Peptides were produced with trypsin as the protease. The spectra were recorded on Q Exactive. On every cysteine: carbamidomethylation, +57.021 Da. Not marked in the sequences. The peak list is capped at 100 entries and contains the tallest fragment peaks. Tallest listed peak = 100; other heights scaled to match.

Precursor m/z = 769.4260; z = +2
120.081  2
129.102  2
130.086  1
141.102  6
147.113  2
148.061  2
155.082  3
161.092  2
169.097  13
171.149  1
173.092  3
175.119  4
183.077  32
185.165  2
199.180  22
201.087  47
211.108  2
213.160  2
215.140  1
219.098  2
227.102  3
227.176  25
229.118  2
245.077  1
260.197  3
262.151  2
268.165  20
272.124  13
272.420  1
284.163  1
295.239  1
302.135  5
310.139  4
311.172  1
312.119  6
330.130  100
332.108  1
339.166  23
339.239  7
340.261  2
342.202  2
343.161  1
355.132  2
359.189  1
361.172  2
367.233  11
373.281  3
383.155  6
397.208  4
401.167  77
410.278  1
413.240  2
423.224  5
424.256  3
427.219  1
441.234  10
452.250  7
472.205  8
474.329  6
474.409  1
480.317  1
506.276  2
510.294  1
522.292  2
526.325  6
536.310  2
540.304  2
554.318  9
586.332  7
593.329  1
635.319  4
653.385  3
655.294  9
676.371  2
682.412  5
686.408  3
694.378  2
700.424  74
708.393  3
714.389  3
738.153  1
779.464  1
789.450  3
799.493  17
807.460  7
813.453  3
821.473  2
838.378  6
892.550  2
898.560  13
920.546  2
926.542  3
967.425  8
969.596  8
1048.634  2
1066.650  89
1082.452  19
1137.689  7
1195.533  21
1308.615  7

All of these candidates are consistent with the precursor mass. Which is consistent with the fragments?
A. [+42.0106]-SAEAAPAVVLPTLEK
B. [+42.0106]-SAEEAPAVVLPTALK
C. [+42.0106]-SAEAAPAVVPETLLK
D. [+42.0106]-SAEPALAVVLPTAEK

C, i.e. [+42.0106]-SAEAAPAVVPETLLK.

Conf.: very high, 99%
What each peak is:
y1: 147.113
y2: 260.197
y3: 373.281
y4: 474.329
y6: 700.424
y7: 799.493
y8: 898.560
y9: 969.596
y10: 1066.650
y11: 1137.689
b2: 201.087
b3: 330.130
b4: 401.167
b5: 472.205
y1-H2O: 129.102
y1-NH3: 130.086
y6-H2O: 682.412
y10-H2O: 1048.634
b2-H2O: 183.077
b3-H2O: 312.119
b4-H2O: 383.155
a2: 173.092
a3: 302.135
int AP-CO: 141.102
int AP: 169.097
int LL-CO: 199.180
int TL: 215.140
int PE: 227.102
int LL: 227.176
int PAV: 268.165
int AEA: 272.124
int AAPA: 311.172
int AEAA: 343.161
int PAVV: 367.233
int VPET: 427.219
int PETL: 441.234
int PETLL: 554.318
int PAVVPE: 593.329